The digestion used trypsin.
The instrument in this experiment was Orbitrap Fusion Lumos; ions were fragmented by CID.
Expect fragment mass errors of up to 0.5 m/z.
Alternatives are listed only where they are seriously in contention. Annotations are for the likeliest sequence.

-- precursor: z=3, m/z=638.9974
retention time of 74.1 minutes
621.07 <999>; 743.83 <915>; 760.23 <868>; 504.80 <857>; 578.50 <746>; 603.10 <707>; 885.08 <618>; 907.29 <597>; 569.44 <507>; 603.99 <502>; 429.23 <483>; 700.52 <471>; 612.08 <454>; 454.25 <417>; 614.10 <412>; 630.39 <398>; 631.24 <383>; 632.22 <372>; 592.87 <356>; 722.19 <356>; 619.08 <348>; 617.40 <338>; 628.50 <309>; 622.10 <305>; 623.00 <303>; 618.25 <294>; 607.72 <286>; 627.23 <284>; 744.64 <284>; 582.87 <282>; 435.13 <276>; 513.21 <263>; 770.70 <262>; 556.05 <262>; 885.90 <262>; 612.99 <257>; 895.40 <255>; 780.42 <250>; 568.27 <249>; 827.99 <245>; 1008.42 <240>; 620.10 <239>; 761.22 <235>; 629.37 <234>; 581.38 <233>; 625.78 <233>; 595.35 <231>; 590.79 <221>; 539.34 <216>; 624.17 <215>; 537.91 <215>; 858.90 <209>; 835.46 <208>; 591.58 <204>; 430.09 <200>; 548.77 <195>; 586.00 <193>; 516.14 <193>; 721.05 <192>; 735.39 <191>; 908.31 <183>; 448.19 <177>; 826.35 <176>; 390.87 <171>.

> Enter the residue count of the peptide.
18 residues long.

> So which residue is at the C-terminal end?
Lysine (K)

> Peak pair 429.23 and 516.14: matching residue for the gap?
The step is 86.91; serine (S) has residue mass 87.03 and matches it.

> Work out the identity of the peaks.
390.87 [b8++] | 429.23 [y4] | 448.19 [b9++] | 504.80 [b10++] | 513.21 [b5] | 516.14 [y5] | 548.77 [y15+++] | 568.27 [y10++] | 578.50 [b11++] | 700.52 [b13++] | 743.83 [b14++] | 760.23 [y7] | 761.22 [y7 iso1] | 780.42 [b8] | 827.99 [b16++] | 885.08 [b17++] | 895.40 [b9] | 907.29 [y8] | 1008.42 [b10]

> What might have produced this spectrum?
VGDKLPAVDLFEDSPANK - 0.99